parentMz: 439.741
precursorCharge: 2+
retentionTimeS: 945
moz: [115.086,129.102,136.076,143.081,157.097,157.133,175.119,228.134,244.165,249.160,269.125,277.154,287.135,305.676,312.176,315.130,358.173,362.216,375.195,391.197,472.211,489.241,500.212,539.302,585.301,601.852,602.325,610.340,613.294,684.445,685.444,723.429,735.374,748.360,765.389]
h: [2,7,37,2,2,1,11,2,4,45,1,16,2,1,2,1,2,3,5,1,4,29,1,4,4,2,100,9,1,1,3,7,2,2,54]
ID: IYLNAER
Certainty: very high, 99%
Molecular formula: C39H63N11O12
Intensity explained: 85%
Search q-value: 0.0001
From protein: Pyruvate, phosphate dikinase (Amuc_1974, B2UNS1)
Position in protein: 431-437
Fragment annotation:
| m/z | ion |
|---|---|
| 175.119 | y1 |
| 375.195 | y3 |
| 489.241 | y4 |
| 602.325 | y5 |
| 765.389 | y6 |
| 277.154 | b2 |
| 287.135 | y2-NH3 |
| 358.173 | y3-NH3 |
| 472.211 | y4-NH3 |
| 585.301 | y5-NH3 |
| 748.360 | y6-NH3 |
| 249.160 | a2 |
| 228.134 | int(LN) |
| 315.130 | int(NAE) |
| 391.197 | int(YLN) |
| 136.076 | imm(Y) |

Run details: Sampled organism(s): Akkermansia muciniphila ATCC BAA-835. Recorded for this sample: strain: MucT (ATCC BAA-835); material: cells; medium: basal medium; treatment: vehicle control; time: 12 h. Proteolytic enzyme: trypsin. Spectra were acquired by HCD fragmentation; the instrument was Orbitrap Exploris 480.